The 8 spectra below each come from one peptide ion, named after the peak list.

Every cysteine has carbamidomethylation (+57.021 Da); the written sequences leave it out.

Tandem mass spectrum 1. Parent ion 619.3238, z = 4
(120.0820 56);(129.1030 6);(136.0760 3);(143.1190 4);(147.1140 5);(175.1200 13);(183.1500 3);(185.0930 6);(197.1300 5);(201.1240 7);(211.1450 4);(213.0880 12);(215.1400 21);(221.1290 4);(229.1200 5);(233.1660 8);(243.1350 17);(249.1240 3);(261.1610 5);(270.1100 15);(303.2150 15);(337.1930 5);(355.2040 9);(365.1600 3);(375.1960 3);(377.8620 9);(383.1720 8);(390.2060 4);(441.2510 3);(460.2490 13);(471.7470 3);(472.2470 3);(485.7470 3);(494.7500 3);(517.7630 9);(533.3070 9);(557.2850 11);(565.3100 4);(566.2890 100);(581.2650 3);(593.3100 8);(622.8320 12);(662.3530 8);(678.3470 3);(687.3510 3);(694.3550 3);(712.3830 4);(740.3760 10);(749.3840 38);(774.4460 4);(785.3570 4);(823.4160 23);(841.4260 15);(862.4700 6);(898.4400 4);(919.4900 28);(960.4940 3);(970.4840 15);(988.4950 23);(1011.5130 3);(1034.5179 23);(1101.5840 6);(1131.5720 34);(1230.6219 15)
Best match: ASSHPLFTFLEIPDGLSETEKR, very strong
Mods: none | Formula: C111H172N28O36 | Residues whose order the peaks leave open: A1-H4, P5-L6, T19-E20
Marked peaks: 175.1200 is y1+; 303.2150 is y2+; 533.3070 is y4+; 662.3530 is y5+; 749.3840 is y6+; 375.1960 is y6++; 862.4700 is y7+; 919.4900 is y8+; 460.2490 is y8++; 1034.5179 is y9+; 517.7630 is y9++; 1131.5720 is y10+; 566.2890 is y10++; 377.8620 is y10+++; 622.8320 is y11++; 687.3510 is y12++; 383.1720 is b4+; 593.3100 is b6+; 740.3760 is b7+; 841.4260 is b8+; 988.4950 is b9+; 494.7500 is b9++; 1101.5840 is b10+; 1230.6219 is b11+; 557.2850 is y10-H2O++; 678.3470 is y12-H2O++; 365.1600 is b4-H2O+; 823.4160 is b8-H2O+; 970.4840 is b9-H2O+; 485.7470 is b9-H2O++; 565.3100 is a6+; 712.3830 is a7+; 960.4940 is a9+; 183.1500 is internal-PL-CO; 185.0930 is internal-PD-CO; 201.1240 is internal-LS; 211.1450 is internal-PL; 213.0880 is internal-PD; 215.1400 is internal-LE-CO; 221.1290 is internal-FT-CO; 233.1660 is internal-LF-CO; 243.1350 is internal-LE; 249.1240 is internal-FT; 261.1610 is internal-LF; 270.1100 is internal-PDG; 390.2060 is internal-FLE; 120.0820 is imm(F)

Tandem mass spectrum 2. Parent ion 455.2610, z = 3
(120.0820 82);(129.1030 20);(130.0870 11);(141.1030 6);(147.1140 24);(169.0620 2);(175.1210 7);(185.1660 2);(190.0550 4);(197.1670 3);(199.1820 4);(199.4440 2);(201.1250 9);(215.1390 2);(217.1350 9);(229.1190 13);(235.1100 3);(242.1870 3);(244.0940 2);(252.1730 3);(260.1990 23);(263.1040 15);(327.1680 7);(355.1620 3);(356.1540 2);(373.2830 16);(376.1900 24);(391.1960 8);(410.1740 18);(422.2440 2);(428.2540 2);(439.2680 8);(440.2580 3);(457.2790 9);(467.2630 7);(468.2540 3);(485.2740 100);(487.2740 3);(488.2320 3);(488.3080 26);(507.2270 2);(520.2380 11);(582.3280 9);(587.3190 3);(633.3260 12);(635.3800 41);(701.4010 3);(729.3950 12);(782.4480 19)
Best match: KLEGGPFFDLLK, very strong
Mods: none | Formula: C66H102N14O17 | Residues whose order the peaks leave open: K1-L2, E3-G4
Marked peaks: 147.1140 is y1+; 260.1990 is y2+; 373.2830 is y3+; 488.3080 is y4+; 635.3800 is y5+; 782.4480 is y6+; 440.2580 is y7++; 242.1870 is b2+; 428.2540 is b4+; 485.2740 is b5+; 582.3280 is b6+; 729.3950 is b7+; 129.1030 is y1-H2O+; 130.0870 is y1-NH3+; 467.2630 is b5-H2O+; 468.2540 is b5-NH3+; 457.2790 is a5+; 701.4010 is a7+; 201.1250 is internal-DL-CO; 229.1190 is internal-DL; 235.1100 is internal-FD-CO; 244.0940 is internal-EGG; 263.1040 is internal-FD; 376.1900 is internal-FDL; 410.1740 is internal-FFD; 507.2270 is internal-PFFD; 120.0820 is imm(F)

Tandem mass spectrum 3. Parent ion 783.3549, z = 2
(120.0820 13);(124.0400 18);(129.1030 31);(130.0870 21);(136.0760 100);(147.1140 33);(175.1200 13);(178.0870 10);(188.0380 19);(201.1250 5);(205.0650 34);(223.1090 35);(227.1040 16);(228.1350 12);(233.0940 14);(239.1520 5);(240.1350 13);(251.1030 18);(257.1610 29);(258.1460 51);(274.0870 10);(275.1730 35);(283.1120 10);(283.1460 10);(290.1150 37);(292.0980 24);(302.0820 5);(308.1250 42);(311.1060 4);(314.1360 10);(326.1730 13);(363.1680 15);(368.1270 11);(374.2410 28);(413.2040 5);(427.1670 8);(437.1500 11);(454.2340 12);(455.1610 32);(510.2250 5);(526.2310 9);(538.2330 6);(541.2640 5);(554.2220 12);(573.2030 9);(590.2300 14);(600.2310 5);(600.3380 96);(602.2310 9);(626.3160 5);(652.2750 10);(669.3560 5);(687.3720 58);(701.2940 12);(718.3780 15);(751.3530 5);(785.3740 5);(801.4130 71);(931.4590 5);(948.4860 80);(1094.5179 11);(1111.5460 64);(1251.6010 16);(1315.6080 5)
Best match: YSGM(ox)YFNSPEVQK, very strong
Mods: oxidation on M4 | Formula: C70H100N16O23S | Residues whose order the peaks leave open: Y1-S2, P9-E10
Marked peaks: 147.1140 is y1+; 275.1730 is y2+; 374.2410 is y3+; 600.3380 is y5+; 687.3720 is y6+; 801.4130 is y7+; 948.4860 is y8+; 1111.5460 is y9+; 1315.6080 is y11+; 251.1030 is b2+; 308.1250 is b3+; 455.1610 is b4+; 129.1030 is y1-H2O+; 130.0870 is y1-NH3+; 257.1610 is y2-H2O+; 258.1460 is y2-NH3+; 669.3560 is y6-H2O+; 931.4590 is y8-NH3+; 1094.5179 is y9-NH3+; 1251.6010 is y11-CH4SO+; 233.0940 is b2-H2O+; 290.1150 is b3-H2O+; 437.1500 is b4-H2O+; 701.2940 is b6-CH4SO+; 223.1090 is a2+; 427.1670 is a4+; 751.3530 is precursor-CH4SO++; 205.0650 is internal-GM(ox); 227.1040 is internal-PE; 228.1350 is internal-VQ; 274.0870 is internal-SGM(ox)-H2O; 283.1120 is internal-M(ox)Y-CO; 292.0980 is internal-SGM(ox); 311.1060 is internal-M(ox)Y; 314.1360 is internal-SPE; 326.1730 is internal-PEV; 368.1270 is internal-GM(ox)Y; 413.2040 is internal-SPEV; 454.2340 is internal-PEVQ; 120.0820 is imm(F); 136.0760 is imm(Y)

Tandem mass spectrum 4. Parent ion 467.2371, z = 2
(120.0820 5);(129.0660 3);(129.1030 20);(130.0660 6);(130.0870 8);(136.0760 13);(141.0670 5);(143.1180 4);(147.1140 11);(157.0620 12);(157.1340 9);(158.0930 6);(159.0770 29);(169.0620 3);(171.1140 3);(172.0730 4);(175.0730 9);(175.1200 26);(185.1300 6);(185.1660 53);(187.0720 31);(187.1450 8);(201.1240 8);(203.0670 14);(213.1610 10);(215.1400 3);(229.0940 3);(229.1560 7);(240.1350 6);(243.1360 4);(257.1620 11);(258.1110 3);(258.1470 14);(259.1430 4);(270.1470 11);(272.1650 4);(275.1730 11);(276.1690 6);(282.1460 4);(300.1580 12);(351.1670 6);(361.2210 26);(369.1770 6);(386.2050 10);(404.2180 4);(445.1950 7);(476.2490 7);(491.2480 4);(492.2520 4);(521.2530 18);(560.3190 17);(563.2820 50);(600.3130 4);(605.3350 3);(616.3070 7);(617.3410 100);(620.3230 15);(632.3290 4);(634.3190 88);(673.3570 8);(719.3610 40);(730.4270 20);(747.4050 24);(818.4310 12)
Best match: DALASDSVR, very strong
Mods: none | Formula: C37H64N12O16 | Residues whose order the peaks leave open: D1-A2, S7-V8
Marked peaks: 175.1200 is y1+; 361.2210 is y3+; 476.2490 is y4+; 563.2820 is y5+; 282.1460 is y5++; 634.3190 is y6+; 747.4050 is y7+; 187.0720 is b2+; 300.1580 is b3+; 158.0930 is y1-NH3+; 257.1620 is y2-NH3+; 616.3070 is y6-H2O+; 169.0620 is b2-H2O+; 159.0770 is a2+; 272.1650 is a3+

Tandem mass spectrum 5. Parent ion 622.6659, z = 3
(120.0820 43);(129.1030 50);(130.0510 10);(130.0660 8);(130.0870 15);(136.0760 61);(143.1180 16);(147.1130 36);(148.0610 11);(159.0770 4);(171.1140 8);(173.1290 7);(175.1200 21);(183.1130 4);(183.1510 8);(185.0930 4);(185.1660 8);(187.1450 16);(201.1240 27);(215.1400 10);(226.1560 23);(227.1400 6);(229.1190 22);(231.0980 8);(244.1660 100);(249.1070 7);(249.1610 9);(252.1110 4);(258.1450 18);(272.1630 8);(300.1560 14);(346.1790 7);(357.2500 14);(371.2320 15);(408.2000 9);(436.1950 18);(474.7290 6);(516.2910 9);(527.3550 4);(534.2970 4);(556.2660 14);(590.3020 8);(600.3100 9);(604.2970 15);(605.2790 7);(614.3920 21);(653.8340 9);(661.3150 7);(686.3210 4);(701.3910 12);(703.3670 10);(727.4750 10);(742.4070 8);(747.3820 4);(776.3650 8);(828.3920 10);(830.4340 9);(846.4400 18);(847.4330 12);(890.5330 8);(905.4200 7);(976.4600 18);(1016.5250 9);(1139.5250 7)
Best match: (ac)-AANHPKDEAYLSAVIPK, very strong
Mods: acetylation on the N-terminus | Formula: C84H132N22O26 | Residues whose order the peaks leave open: A1-A2, N3-H4, P5-D7, A13-V14
Marked peaks: 147.1130 is y1+; 244.1660 is y2+; 357.2500 is y3+; 527.3550 is y5+; 614.3920 is y6+; 727.4750 is y7+; 890.5330 is y8+; 185.0930 is b2+; 436.1950 is b4+; 776.3650 is b7+; 905.4200 is b8+; 976.4600 is b9+; 1139.5250 is b10+; 129.1030 is y1-H2O+; 130.0870 is y1-NH3+; 226.1560 is y2-H2O+; 227.1400 is y2-NH3+; 661.3150 is b12-H2O++; 408.2000 is a4+; 258.1450 is internal-SAV; 272.1630 is internal-LSA; 371.2320 is internal-LSAV; 136.0760 is imm(Y)

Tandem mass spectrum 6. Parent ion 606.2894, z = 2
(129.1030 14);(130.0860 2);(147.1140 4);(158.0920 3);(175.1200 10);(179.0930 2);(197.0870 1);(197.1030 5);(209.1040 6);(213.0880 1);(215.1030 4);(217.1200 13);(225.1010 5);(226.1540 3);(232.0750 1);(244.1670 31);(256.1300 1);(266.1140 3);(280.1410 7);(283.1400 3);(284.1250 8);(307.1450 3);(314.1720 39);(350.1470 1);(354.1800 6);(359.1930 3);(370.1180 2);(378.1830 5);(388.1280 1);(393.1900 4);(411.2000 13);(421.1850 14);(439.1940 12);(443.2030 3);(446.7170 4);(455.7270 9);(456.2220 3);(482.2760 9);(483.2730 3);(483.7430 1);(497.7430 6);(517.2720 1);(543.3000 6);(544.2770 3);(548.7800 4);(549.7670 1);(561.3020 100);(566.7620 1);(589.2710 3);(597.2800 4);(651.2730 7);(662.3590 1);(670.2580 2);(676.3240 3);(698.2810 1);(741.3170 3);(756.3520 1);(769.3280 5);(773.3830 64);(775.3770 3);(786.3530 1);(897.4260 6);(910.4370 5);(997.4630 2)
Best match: (ac)-ATSHPDPTTSR, very strong
Mods: acetylation on the N-terminus | Formula: C49H78N16O20 | Residues whose order the peaks leave open: P7-S10
Marked peaks: 175.1200 is y1+; 561.3020 is y5+; 676.3240 is y6+; 773.3830 is y7+; 910.4370 is y8+; 455.7270 is y8++; 997.4630 is y9+; 549.7670 is y10++; 215.1030 is b2+; 439.1940 is b4+; 651.2730 is b6+; 158.0920 is y1-NH3+; 544.2770 is y5-NH3+; 756.3520 is y7-NH3+; 378.1830 is y7-H2O++; 446.7170 is y8-H2O++; 284.1250 is b3-H2O+; 421.1850 is b4-H2O+; 411.2000 is a4+; 597.2800 is precursor-H2O++; 213.0880 is internal-PD; 350.1470 is internal-HPD

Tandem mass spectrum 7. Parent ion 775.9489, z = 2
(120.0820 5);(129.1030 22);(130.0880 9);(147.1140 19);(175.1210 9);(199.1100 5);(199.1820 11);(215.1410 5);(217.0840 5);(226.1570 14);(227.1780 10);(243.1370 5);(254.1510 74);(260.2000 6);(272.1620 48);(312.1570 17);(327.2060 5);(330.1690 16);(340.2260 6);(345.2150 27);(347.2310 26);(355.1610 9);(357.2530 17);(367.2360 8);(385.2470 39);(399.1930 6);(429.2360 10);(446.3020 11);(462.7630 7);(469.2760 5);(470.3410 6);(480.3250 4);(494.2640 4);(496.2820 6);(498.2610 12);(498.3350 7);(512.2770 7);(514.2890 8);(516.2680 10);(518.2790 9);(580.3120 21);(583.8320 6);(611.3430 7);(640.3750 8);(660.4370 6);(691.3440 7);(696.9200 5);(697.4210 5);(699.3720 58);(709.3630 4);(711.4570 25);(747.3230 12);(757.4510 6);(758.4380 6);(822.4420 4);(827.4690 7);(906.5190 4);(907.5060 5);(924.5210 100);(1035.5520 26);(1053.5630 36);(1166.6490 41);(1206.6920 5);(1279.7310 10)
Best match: GTLLIEPKPQEPTK, very strong
Mods: none | Formula: C70H119N17O22 | Residues whose order the peaks leave open: G1-T2, P9-E11, P12-T13
Marked peaks: 147.1140 is y1+; 345.2150 is y3+; 699.3720 is y6+; 827.4690 is y7+; 924.5210 is y8+; 462.7630 is y8++; 1053.5630 is y9+; 1166.6490 is y10+; 583.8320 is y10++; 1279.7310 is y11+; 640.3750 is y11++; 696.9200 is y12++; 272.1620 is b3+; 385.2470 is b4+; 498.3350 is b5+; 1206.6920 is b11+; 129.1030 is y1-H2O+; 130.0880 is y1-NH3+; 327.2060 is y3-H2O+; 906.5190 is y8-H2O+; 1035.5520 is y9-H2O+; 518.2790 is y9-H2O++; 254.1510 is b3-H2O+; 367.2360 is b4-H2O+; 480.3250 is b5-H2O+; 357.2530 is a4+; 199.1100 is internal-PT; 199.1820 is internal-LL-CO; 215.1410 is internal-TL; 226.1570 is internal-PK; 227.1780 is internal-LL; 243.1370 is internal-IE; 355.1610 is internal-PQE; 580.3120 is internal-PKPQE; 697.4210 is y12++ isotope

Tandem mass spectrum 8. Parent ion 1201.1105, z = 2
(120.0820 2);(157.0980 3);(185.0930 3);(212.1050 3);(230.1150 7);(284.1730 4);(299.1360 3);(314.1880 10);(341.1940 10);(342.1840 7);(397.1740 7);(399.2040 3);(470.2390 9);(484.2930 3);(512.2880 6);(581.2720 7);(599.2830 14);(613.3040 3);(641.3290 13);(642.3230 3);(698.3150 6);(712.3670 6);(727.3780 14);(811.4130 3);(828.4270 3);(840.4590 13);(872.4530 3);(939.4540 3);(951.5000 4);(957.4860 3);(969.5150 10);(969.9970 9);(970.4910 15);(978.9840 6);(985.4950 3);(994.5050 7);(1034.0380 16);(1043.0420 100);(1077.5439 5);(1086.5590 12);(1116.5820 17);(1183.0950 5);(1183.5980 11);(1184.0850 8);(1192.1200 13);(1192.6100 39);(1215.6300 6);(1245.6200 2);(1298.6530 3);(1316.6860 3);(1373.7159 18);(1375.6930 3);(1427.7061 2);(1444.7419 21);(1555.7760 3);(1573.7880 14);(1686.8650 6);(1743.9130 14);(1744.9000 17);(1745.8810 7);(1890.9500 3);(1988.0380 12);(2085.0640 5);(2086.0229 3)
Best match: QTSPPFGLEAGTVFELKEEGHK, very strong
Mods: none | Formula: C108H165N27O35 | Residues whose order the peaks leave open: Q1-T2, H21-K22
Marked peaks: 284.1730 is y2+; 341.1940 is y3+; 470.2390 is y4+; 599.2830 is y5+; 727.3780 is y6+; 840.4590 is y7+; 969.5150 is y8+; 1116.5820 is y9+; 1215.6300 is y10+; 1316.6860 is y11+; 1373.7159 is y12+; 1444.7419 is y13+; 1573.7880 is y14+; 1686.8650 is y15+; 1743.9130 is y16+; 872.4530 is y16++; 1890.9500 is y17+; 1988.0380 is y18+; 994.5050 is y18++; 2085.0640 is y19+; 1043.0420 is y19++; 1086.5590 is y20++; 230.1150 is b2+; 828.4270 is b8+; 957.4860 is b9+; 581.2720 is y5-H2O+; 951.5000 is y8-H2O+; 1427.7061 is y13-NH3+; 1555.7760 is y14-H2O+; 985.4950 is y18-H2O++; 1034.0380 is y19-H2O++; 1077.5439 is y20-H2O++; 212.1050 is b2-H2O+; 299.1360 is b3-H2O+; 397.1740 is b4-NH3+; 698.3150 is b7-NH3+; 811.4130 is b8-NH3+; 939.4540 is b9-H2O+; 1192.1200 is precursor-H2O++; 1192.6100 is precursor-NH3++; 157.0980 is internal-SP-CO; 185.0930 is internal-SP; 342.1840 is internal-PPF; 399.2040 is internal-PPFG; 512.2880 is internal-PPFGL; 641.3290 is internal-PPFGLE; 120.0820 is imm(F)

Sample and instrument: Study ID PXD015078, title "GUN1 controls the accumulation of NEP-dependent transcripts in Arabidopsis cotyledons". The sample derives from Arabidopsis thaliana. The digesting enzyme was trypsin. What were the spectra measured on? Q Exactive.